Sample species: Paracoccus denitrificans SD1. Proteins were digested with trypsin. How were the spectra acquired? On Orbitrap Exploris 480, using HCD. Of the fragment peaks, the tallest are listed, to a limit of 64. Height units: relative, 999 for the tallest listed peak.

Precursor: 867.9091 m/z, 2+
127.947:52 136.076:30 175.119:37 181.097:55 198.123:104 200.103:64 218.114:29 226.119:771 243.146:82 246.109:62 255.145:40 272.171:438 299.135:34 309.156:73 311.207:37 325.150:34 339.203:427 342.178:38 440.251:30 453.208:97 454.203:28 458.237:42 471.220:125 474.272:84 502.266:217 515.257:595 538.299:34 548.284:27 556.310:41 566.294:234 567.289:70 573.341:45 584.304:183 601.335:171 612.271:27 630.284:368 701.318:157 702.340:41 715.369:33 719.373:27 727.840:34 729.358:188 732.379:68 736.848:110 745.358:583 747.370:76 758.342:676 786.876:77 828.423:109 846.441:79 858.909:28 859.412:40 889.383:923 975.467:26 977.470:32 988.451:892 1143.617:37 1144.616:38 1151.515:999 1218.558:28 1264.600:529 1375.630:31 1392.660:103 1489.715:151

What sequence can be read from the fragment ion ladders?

The precursor sits at m/z 867.9091 with charge 2+, so the neutral mass is 1733.804 Da.

Reading from the C-terminal end, the y series starts at water plus a proton (19.018):
y1 175.119: +156.101 = R
y2 272.171: +97.052 = P
y ion 458.237: +186.066 = a gap that may be W, or A + D, or E + G (this step gives no order)
y ion 515.257: +57.020 = G
y ion 630.284: +115.027 = tentatively D
y ion 701.318: +71.034 = A
y ion 758.342: +57.024 = G
y ion 889.383: +131.041 = M
y ion 988.451: +99.068 = V
y ion 1151.515: +163.064 = Y
y ion 1264.600: +113.085 = L/I
y ion 1392.660: +128.060 = Q
y ion 1489.715: +97.055 = P
From: last y ion; to: whole peptide (MH+); difference: 245.10 = a gap that may be M + N (this step gives no order)

b-ion series, N-terminus onward, starting at 1.007 (a proton):
b ion 246.109: +245.102 = a gap that may be M + N (this step gives no order)
b ion 471.220: +225.111 = a gap that may be P + Q (this step gives no order)
b ion 584.304: +113.084 = L/I
b ion 747.370: +163.066 = Y
b ion 846.441: +99.071 = V
b ion 977.470: +131.029 = M

Combined: <245.102>PQLYVMGA<115.027>G<186.066>PR. These steps give only the mass of each gap. L = Leu or Ile.

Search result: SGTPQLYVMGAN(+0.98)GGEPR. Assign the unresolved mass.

Gap 245.102 -> SGT (245.101)
Gap 115.027 -> N(+0.98) (115.027)
Gap 186.066 -> GE (186.064)
The whole peptide comes to 1733.804 Da, against 1733.804 measured.

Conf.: near certain
Peak assignments:
- y11, 1151.52
- y9, 889.38
- y10, 988.45
- PQ internal, 226.12
- y8, 758.34
- y5, 515.26
- y14 2+, 745.36
- y12, 1264.60
- y2, 272.17
- PQL internal, 339.20
- y6, 630.28
- b6-H2O, 566.29
- PQLY internal, 502.27
- b7-H2O, 729.36
- b6, 584.30
- PQLYV internal, 601.34
- y7, 701.32
- y14, 1489.72
- b5, 471.22
- y14-NH3 2+, 736.85
- b8-H2O, 828.42
- PQ-CO internal, 198.12
- y13, 1392.66
- b5-H2O, 453.21
- b8, 846.44
- y15-H2O 2+, 786.88
- b7, 747.37
- PQLYVM internal, 732.38
- b3, 246.11
- y4, 458.24
- a6, 556.31
- y2-NH3, 255.15
- prec-H2O 2+ isotope, 859.41
- y1, 175.12
- b4-H2O, 325.15
- b9, 977.47
- y13-NH3, 1375.63
- immonium Y, 136.08
- TPQL internal, 440.25
- a3, 218.11
- prec-H2O 2+, 858.91
- a7, 719.37
- y6-H2O, 612.27